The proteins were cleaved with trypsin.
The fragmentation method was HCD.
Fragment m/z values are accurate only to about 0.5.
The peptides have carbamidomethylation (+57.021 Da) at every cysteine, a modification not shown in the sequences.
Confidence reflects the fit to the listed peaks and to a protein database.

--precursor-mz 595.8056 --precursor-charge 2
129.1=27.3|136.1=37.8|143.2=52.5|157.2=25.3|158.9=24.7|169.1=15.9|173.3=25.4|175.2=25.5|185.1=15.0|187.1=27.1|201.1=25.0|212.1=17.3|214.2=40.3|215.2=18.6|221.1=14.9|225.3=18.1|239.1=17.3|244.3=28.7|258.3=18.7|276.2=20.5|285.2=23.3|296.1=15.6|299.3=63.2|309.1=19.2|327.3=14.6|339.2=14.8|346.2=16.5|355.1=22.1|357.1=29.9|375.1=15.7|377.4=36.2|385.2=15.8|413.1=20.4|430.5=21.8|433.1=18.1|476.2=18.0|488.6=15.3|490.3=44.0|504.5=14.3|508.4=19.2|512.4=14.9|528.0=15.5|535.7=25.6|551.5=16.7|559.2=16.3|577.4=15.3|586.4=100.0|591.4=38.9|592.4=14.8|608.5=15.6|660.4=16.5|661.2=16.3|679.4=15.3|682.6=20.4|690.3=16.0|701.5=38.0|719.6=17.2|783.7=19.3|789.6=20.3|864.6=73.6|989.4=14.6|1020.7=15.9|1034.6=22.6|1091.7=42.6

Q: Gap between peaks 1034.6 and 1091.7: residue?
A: Gap 57.1: glycine (G), residue mass 57.0.

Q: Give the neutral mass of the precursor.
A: 1189.597 Da, calculated as (m/z − 1.00728) × 2.

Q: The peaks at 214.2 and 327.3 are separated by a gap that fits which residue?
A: The observed gap, 113.1, agrees with the residue mass of leucine or isoleucine (L/I), 113.1.

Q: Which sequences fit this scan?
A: VGGLYDPNVEK
Estimated probability: 99%

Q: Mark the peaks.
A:
| m/z | ion |
|---|---|
| 129.1 | a2 or y1-H2O |
| 136.1 | imm(Y) |
| 157.2 | b2 |
| 214.2 | b3 |
| 276.2 | y2 |
| 299.3 | a4 |
| 327.3 | b4 |
| 433.1 | y7 2+ |
| 490.3 | b5 |
| 577.4 | a6 |
| 586.4 | y5 |
| 701.5 | y6 |
| 864.6 | y7 |
| 1034.6 | y9 |
| 1091.7 | y10 |

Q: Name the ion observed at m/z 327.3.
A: m/z 327.3 is assigned as b4, that is, the first 4 residues (VGGL), charge 1+.

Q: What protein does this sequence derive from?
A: Iron ABC transporter, periplasmic substrate-binding protein, putative (DR_2588, Q9RRA6), residues 129 to 139.

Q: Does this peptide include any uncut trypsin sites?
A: Count: 0.

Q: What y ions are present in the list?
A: y2, y5, y6, y7, y9 and y10.